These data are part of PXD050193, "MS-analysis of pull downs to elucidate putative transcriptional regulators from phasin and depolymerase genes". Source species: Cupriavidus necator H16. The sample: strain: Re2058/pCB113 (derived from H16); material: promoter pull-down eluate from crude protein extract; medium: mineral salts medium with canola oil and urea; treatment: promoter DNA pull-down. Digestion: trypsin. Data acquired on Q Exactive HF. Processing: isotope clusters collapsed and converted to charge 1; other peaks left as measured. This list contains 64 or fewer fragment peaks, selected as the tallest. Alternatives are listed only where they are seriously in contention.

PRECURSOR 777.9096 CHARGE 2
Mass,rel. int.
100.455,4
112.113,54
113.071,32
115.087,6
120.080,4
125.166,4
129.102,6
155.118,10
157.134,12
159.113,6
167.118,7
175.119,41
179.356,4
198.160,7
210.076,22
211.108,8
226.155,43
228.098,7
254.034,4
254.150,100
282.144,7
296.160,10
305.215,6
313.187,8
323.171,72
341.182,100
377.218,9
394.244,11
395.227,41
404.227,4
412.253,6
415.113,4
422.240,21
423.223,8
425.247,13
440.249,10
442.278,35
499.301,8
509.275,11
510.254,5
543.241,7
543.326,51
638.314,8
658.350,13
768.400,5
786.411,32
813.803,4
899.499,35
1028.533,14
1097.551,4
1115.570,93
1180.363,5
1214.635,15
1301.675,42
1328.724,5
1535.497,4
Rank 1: (+26.02)-INSVSELQDTPAVR
Estimated confidence: moderate, 80%
Precursor neutral mass: 1553.805 Da
Fragment annotation:
112.113,a1
175.119,y1
226.155,a2
254.150,b2
313.187,a3
323.171,b3-H2O
341.182,b3
412.253,a4
422.240,b4-H2O
423.223,b4-NH3
425.247,y4-NH3
440.249,b4
442.278,y4
509.275,b5-H2O
510.254,b5-NH3
543.326,y5
638.314,b6-H2O
658.350,y6
768.400,y7-H2O
786.411,y7
899.499,y8
1028.533,y9
1097.551,y10-H2O
1115.570,y10
1214.635,y11
1301.675,y12